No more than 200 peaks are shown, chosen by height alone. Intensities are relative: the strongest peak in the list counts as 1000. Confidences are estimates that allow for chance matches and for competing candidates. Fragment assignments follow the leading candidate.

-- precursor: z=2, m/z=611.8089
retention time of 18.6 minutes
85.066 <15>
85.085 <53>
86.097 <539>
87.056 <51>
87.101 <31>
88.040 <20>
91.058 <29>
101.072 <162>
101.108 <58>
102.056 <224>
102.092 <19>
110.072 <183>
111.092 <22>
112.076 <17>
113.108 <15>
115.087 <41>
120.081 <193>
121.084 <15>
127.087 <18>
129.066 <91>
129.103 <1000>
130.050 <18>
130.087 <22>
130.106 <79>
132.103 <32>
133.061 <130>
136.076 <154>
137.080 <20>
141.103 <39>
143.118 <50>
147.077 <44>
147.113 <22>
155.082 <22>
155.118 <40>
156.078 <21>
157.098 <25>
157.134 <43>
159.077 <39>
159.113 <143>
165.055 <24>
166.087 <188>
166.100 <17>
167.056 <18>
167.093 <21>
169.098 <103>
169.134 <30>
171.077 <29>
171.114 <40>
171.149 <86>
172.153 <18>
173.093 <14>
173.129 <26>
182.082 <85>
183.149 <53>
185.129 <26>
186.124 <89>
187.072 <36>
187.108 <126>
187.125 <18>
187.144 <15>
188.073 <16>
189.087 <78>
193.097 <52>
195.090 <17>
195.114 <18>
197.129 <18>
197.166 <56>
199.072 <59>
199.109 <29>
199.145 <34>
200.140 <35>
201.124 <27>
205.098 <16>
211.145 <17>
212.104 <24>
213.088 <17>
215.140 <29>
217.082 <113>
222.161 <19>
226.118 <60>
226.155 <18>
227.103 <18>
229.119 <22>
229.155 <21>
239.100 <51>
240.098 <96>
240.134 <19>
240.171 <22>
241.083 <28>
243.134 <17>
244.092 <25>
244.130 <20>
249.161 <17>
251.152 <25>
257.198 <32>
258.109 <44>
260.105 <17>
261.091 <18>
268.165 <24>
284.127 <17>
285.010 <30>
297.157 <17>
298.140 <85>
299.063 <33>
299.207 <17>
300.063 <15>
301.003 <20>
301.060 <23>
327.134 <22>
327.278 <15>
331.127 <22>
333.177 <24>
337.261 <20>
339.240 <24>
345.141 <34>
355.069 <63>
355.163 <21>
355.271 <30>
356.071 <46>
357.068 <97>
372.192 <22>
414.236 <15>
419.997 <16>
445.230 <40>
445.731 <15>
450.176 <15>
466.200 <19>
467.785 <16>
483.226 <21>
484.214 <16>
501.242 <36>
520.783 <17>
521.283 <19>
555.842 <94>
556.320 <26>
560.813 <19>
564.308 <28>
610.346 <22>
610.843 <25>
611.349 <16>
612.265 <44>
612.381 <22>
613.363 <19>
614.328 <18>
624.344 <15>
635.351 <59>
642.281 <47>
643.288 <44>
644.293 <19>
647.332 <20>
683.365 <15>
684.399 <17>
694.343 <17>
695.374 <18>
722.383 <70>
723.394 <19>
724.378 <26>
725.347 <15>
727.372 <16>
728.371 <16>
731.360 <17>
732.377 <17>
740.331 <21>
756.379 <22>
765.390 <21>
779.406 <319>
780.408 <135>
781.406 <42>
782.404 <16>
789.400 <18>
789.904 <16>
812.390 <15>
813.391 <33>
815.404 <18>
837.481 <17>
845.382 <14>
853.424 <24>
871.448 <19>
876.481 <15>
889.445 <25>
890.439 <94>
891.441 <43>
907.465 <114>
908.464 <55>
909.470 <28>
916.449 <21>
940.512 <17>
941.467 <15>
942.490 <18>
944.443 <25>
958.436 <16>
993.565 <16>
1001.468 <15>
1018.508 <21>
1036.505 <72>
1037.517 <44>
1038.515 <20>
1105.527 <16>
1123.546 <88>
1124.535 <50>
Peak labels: 166.087 -> y1 | 635.351 -> y5 | 722.383 -> y6 | 779.406 -> y7 | 907.465 -> y8 | 1036.505 -> y9 | 1123.546 -> y10 | 187.108 -> b2 | 815.404 -> b8 | 944.443 -> b9 | 890.439 -> y8-NH3 | 445.230 -> y8-H2O++ | 1105.527 -> y10-H2O | 169.098 -> b2-H2O | 298.140 -> b3-H2O | 159.113 -> a2 | 916.449 -> a9 | 345.141 -> int SEQ | 86.097 -> imm(L/I) | 101.072 -> imm(Q) | 102.056 -> imm(E) | 120.081 -> imm(F) | 87.101 -> imm(L/I) isotope | 121.084 -> imm(F) isotope | 445.731 -> y8-H2O++ isotope | 780.408 -> y7 isotope | 781.406 -> y7 2nd isotope | 782.404 -> y7 3rd isotope | 891.441 -> y8-NH3 isotope | 908.464 -> y8 isotope | 909.470 -> y8 2nd isotope | 1037.517 -> y9 isotope | 1038.515 -> y9 2nd isotope
Top hit: VSEQGSARELF, probability 99%
PTMs: none | Calculated monoisotopic mass: 1221.5990 Da | Precursor error: +3.5 ppm | Share of listed intensity explained: 34% | Bonds covered: 9 of 10 | Source protein: Protein TolB (tolB, A0A0K2GGW8) | Species: Nitrospira moscoviensis | Neutral mass: 1221.603 Da | Residues whose order the peaks leave open: A7-R8

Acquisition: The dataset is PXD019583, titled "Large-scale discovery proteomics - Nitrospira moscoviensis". The sample was obtained from Nitrospira moscoviensis. For digestion, chymotrypsin was used. Instrument: Q Exactive.